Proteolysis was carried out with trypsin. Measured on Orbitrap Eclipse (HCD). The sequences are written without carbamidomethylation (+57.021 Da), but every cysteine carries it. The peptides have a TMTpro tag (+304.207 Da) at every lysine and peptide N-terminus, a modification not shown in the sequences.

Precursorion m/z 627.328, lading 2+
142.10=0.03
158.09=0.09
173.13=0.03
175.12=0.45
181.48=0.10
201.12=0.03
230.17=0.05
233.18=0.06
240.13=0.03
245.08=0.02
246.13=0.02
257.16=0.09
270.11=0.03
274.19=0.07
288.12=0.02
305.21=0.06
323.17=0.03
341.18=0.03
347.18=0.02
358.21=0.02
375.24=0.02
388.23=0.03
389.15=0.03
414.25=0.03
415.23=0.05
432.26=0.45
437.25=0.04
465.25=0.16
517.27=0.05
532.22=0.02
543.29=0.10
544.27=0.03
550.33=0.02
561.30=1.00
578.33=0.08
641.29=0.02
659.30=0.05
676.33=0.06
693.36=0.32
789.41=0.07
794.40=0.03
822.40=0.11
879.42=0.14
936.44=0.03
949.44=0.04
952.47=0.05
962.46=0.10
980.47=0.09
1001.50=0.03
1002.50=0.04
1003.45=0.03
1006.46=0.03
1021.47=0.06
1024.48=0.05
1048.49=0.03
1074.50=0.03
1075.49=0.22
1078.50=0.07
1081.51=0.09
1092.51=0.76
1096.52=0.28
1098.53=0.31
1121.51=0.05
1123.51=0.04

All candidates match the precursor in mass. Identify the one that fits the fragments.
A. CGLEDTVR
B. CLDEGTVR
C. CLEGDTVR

B, that is, CLDEGTVR.

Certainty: near certain, 99%
Explained peaks:
158.09  y1-NH3
173.13  internal TV-CO
175.12  y1
201.12  internal TV
245.08  internal DE
257.16  y2-NH3
270.11  internal EGT-H2O
274.19  y2
288.12  internal EGT
305.21  intact tag
358.21  y3-NH3
375.24  y3
414.25  y4-H2O
415.23  y4-NH3
432.26  y4
437.25  a1
465.25  b1
543.29  y5-H2O
544.27  y5-NH3
550.33  a2
561.30  y5
578.33  b2
659.30  y6-NH3
676.33  y6
693.36  b3
789.41  y7
794.40  a4
822.40  b4
879.42  b5
952.47  a6
962.46  b6-H2O
980.47  b6